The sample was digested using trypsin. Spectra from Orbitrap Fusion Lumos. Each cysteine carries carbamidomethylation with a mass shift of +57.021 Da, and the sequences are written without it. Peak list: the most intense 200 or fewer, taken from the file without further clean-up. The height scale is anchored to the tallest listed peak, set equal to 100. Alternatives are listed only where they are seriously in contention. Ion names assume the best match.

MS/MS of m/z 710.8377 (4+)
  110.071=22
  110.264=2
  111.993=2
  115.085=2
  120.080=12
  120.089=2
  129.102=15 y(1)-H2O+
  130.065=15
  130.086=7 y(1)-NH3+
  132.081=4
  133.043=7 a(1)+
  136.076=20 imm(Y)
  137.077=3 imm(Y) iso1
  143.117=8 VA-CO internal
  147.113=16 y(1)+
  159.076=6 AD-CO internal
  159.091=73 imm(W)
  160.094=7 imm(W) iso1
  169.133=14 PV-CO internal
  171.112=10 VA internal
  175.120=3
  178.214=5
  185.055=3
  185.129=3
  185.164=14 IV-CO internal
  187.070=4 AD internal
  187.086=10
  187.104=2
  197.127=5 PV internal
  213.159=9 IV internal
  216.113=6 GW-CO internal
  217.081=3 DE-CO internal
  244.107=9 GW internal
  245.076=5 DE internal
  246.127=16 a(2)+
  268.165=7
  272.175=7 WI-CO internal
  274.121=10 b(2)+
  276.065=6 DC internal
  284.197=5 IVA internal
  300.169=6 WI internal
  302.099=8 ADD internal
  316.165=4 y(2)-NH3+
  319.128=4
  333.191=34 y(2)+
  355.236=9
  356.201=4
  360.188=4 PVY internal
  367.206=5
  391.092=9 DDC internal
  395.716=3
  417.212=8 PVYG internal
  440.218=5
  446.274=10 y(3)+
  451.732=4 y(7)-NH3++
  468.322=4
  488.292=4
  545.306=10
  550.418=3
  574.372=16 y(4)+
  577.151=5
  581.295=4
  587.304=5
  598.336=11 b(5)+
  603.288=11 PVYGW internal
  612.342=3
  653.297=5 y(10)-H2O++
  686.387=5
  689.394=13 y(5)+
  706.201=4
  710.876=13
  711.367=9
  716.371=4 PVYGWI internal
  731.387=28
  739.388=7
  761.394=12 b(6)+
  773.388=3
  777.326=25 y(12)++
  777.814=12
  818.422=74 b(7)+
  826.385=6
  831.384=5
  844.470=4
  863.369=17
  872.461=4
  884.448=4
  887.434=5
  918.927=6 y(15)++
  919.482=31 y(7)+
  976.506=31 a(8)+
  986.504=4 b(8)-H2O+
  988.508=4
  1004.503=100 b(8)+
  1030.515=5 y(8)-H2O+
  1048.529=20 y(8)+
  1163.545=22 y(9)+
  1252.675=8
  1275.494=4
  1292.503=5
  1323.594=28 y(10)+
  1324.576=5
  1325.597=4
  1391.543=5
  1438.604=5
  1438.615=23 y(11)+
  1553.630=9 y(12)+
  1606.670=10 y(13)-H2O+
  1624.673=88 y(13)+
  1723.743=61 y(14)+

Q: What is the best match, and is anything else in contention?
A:
#1 CIKPVYGWIVADDCDETEDKLWK (very strong)

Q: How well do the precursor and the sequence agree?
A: Since the calculated m/z is 710.8372, the error works out to +0.7 ppm.

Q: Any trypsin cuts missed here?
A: n = 1; after K20.